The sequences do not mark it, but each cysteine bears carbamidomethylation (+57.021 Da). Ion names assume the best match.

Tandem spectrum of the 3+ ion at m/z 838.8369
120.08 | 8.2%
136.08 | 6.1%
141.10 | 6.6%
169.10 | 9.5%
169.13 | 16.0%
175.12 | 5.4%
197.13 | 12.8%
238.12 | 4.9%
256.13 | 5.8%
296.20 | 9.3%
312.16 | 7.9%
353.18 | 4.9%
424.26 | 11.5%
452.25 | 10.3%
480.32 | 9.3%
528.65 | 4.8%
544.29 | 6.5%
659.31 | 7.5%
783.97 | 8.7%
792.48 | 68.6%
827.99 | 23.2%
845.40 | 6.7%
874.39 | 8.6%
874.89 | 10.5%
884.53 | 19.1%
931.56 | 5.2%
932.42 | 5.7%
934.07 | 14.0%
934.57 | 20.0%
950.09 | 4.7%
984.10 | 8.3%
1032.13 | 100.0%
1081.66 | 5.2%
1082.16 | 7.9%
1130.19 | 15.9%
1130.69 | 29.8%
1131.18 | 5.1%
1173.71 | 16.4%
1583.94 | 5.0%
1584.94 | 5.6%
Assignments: 1032.13 is y20(2+); 792.48 is y15(2+); 1130.69 is y22(2+) M+1; 827.99 is y16(2+); 934.57 is y18(2+) M+1; 884.53 is y17(2+); 1173.71 is y23(2+); 169.13 is int. PV-CO; 1130.19 is y22(2+); 934.07 is y18(2+); 197.13 is int. PV; 424.26 is a5; 452.25 is b5; 169.10 is b2; 480.32 is int. PVVLA; 296.20 is int. VPV; 783.97 is y15-NH3(2+); 1082.16 is y21(2+) M+1; 141.10 is a2; 256.13 is b3; 1584.94 is y15 M+1; 175.12 is y1; 931.56 is b10; 1081.66 is y21(2+); 1583.94 is y15; 238.12 is b3-H2O; 353.18 is b4
Interpretation: APSPVPVVLAPPTGPAPQIAILRPR
Confidence: highly likely
PTMs: none
Formula: C117H196N32O29
Monoisotopic mass: 2513.4846 Da
Explained intensity: 83%
Protein match: C3H1-type domain-containing protein (TGME49_306400, S8G6X4)
Location: 1108-1132
Taxon: Toxoplasma gondii
Neutral mass: 2513.489 Da
Order taken from the database: A1-P2, P6-V7, P11-P24

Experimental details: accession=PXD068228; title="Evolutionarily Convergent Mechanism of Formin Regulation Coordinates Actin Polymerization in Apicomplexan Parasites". Derived from Toxoplasma gondii ME49. The sample: strain: ME49; extract: in-gel tryptic digest. Cleaved with trypsin. Measured on Orbitrap Eclipse.